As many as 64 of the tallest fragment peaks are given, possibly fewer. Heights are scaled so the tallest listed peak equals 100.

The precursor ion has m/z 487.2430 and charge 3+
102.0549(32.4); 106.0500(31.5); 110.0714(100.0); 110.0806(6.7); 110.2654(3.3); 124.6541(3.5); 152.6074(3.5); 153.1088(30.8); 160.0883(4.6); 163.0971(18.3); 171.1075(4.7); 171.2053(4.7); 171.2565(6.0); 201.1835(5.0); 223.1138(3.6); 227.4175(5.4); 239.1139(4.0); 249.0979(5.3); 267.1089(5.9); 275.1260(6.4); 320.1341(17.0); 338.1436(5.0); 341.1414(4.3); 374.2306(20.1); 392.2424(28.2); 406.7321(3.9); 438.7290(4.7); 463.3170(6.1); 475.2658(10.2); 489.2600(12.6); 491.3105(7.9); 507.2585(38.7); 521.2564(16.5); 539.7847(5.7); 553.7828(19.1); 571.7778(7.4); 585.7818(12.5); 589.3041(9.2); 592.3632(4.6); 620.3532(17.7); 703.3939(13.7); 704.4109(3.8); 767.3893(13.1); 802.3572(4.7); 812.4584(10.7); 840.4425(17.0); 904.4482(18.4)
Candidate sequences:
  (itraq8)-SVEM(ox)HHEALS (99%)
Formula: C54[13C]7H98N17[15N]O21S
Mass error: -0.6 ppm
Share of listed intensity explained: 56%
Cleavages seen: 8 of 9
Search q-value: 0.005
Cleavage: one end was not made by the enzyme
Residues the ladder does not order: A8-L9
Ions assigned:
mz,ion
106.0500,y1
392.2424,b1
491.3105,b2
620.3532,b3
767.3893,b4
904.4482,b5
521.2564,b6²⁺
585.7818,b7²⁺
703.3939,b4-CH4SO
463.3170,a2
592.3632,a3
239.1139,internal HE-CO
249.0979,internal HE-H2O
267.1089,internal HE
275.1260,internal HH
320.1341,internal HEA-H2O
338.1436,internal HEA
102.0549,imm E
110.0714,imm H

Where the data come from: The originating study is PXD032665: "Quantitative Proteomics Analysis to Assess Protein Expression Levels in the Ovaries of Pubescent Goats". The biological material was derived from Capra hircus. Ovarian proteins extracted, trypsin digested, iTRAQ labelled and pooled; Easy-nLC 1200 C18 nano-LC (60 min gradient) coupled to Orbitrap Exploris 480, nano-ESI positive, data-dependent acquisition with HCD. Sample conditions: strain: Anhui white goat; material: ovary; itraq mix: prepubertal and pubertal ovaries. Digestion: trypsin.